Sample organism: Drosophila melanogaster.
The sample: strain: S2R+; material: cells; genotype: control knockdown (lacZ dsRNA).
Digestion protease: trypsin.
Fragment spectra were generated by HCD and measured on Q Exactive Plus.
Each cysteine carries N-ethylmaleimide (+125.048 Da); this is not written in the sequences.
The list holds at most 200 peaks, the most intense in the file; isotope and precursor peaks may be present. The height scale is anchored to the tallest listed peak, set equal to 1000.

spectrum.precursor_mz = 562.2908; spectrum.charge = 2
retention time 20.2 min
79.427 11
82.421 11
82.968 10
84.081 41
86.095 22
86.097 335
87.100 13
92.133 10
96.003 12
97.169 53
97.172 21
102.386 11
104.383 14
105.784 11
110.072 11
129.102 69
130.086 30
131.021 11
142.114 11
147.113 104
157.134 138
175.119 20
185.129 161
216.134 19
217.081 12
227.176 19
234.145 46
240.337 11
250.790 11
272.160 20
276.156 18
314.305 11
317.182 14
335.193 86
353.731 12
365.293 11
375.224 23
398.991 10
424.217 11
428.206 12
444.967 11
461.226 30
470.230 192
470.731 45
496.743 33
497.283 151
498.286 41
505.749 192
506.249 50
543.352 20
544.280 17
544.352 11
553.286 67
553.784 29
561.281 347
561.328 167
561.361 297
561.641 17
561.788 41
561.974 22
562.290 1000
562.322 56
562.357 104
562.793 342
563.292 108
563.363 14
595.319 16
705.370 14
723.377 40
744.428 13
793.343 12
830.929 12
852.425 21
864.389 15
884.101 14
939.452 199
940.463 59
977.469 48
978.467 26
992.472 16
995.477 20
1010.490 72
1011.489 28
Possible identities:
  IASEQRYEK [0.99]
PTMs: none | Explained intensity: 65% | Cleavages seen: 7 of 8 | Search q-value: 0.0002 | Species: Drosophila melanogaster
What each peak is:
- imm. K-17, 84.081
- imm. L/I, 86.097
- imm. L/I M+1, 87.100
- y1-18, 129.102
- y1-17, 130.086
- y1, 147.113
- a2, 157.134
- b2, 185.129
- internal SE, 217.081
- b3, 272.160
- y2, 276.156
- y7-18^2+, 461.226
- y7^2+, 470.230
- y7^2+ M+1, 470.731
- y8-18^2+, 496.743
- y8^2+, 505.749
- y8^2+ M+1, 506.249
- p-18^2+, 553.286
- p-18^2+ M+1, 553.784
- p^2+, 562.290
- p^2+ M+1, 562.793
- p^2+ M+2, 563.292
- y4, 595.319
- y5-18, 705.370
- y5, 723.377
- y6, 852.425
- y7, 939.452
- y7 M+1, 940.463
- b8, 977.469
- b8 M+1, 978.467
- y8-18, 992.472
- y8, 1010.490
- y8 M+1, 1011.489